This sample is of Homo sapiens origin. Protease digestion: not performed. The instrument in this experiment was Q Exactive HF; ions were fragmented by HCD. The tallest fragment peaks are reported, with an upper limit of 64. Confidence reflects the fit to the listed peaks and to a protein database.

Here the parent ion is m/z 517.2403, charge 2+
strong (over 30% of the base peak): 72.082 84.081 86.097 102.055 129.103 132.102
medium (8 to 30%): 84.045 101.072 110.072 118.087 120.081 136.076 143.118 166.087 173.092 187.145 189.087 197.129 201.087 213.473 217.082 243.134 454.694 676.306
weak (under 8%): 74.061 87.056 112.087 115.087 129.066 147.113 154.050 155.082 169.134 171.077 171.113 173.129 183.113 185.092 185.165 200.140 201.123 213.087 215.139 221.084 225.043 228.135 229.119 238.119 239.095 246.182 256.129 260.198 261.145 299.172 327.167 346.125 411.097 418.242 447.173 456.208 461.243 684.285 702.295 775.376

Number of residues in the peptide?
Residues: 10.

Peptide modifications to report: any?
No reportable modification.

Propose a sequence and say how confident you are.
SEETPSAAEL (confidence 99%)

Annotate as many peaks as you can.
74.06 [imm(T)], 84.05 [imm(E-18)], 86.10 [imm(L/I)], 102.06 [imm(E)], 132.10 [y1], 189.09 [a2], 217.08 [b2], 238.12 [internal PSA-18], 243.13 [y2-18], 256.13 [internal PSA], 261.15 [y2], 327.17 [internal PSAA], 346.13 [b3], 447.17 [b4], 456.21 [internal PSAAE], 684.29 [b7-18], 702.30 [b7]

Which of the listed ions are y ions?
y1 and y2.

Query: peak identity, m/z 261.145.
m/z 261.145 = y2; the last 2 residues (EL), charge 1+.